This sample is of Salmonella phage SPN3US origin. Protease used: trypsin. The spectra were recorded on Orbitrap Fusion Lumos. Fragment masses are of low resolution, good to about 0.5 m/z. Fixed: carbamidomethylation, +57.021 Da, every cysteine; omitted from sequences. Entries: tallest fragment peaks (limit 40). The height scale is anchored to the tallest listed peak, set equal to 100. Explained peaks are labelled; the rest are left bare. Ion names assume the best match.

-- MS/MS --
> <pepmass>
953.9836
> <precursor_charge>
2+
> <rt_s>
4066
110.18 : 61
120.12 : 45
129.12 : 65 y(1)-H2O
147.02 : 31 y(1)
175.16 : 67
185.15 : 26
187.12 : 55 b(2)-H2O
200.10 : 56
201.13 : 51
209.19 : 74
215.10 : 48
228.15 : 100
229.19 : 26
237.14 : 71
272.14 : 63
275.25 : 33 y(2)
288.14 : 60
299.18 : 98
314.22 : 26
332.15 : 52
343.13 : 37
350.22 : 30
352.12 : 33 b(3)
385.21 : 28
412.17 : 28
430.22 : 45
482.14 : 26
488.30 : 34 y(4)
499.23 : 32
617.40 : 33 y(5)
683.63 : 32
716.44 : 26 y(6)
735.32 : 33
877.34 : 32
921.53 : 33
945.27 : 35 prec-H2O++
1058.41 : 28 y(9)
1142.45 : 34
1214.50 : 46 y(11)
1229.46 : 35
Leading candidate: M[+15.9949]GFNNLGVDNLVENVKK
Certainty: very high
Runners-up: none found
Explained intensity: 24%
Backbone bonds with an ion: 8 of 16
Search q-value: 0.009
Measured neutral mass: 1905.953 Da
Order taken from the database: M1-F3, N4-L6, G7-V8, D9-L11, N14-V15